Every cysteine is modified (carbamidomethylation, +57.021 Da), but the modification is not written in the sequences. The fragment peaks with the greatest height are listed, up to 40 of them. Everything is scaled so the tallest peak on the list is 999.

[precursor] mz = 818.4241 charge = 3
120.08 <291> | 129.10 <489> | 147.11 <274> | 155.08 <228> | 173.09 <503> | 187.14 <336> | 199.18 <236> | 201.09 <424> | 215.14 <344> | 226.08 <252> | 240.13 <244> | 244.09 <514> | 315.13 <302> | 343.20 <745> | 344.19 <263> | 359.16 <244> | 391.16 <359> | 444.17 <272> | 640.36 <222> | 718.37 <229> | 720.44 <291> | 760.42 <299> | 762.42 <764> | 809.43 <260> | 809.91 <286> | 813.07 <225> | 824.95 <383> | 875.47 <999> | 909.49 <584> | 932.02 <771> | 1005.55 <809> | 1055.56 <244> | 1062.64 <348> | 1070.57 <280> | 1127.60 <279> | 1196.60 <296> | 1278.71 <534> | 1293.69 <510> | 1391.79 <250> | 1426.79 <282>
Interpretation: AENEFLTEQLSETQIKFNALK 99%
Modifications: none
Monoisotopic mass: 2452.2486 Da
Precursor error: +0.8 ppm
Backbone bonds with an ion: 12 of 20
Neutral mass: 2452.250 Da
Order not shown by the fragments: A1-E2, S11-E12, T13-I15, K16-L20
Marked peaks:
120.08 <291> <F immonium> | 129.10 <489> <y1-H2O> | 147.11 <274> <y1> | 155.08 <228> <none> | 173.09 <503> <a2> | 187.14 <336> <int. LT-CO> | 199.18 <236> <none> | 201.09 <424> <b2> | 215.14 <344> <int. LT> | 226.08 <252> <int. EN-H2O> | 240.13 <244> <none> | 244.09 <514> <int. EN> | 315.13 <302> <b3> | 343.20 <745> <int. TQI> | 344.19 <263> <none> | 359.16 <244> <int. TEQ> | 391.16 <359> <int. NEF> | 444.17 <272> <b4> | 640.36 <222> <none> | 718.37 <229> <none> | 720.44 <291> <y6> | 760.42 <299> <y13²⁺> | 762.42 <764> <none> | 809.43 <260> <none> | 809.91 <286> <none> | 813.07 <225> <none> | 824.95 <383> <y14²⁺> | 875.47 <999> <y15²⁺> | 909.49 <584> <none> | 932.02 <771> <y16²⁺> | 1005.55 <809> <y17²⁺> | 1055.56 <244> <none> | 1062.64 <348> <y9> | 1070.57 <280> <none> | 1127.60 <279> <none> | 1196.60 <296> <none> | 1278.71 <534> <y11> | 1293.69 <510> <none> | 1391.79 <250> <y12> | 1426.79 <282> <none>

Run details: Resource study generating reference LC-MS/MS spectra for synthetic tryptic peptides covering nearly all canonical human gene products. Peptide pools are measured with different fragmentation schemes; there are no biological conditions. Recorded for this sample: run type: standard. The fragmentation method was HCD. Origin: chemical peptide synthesis.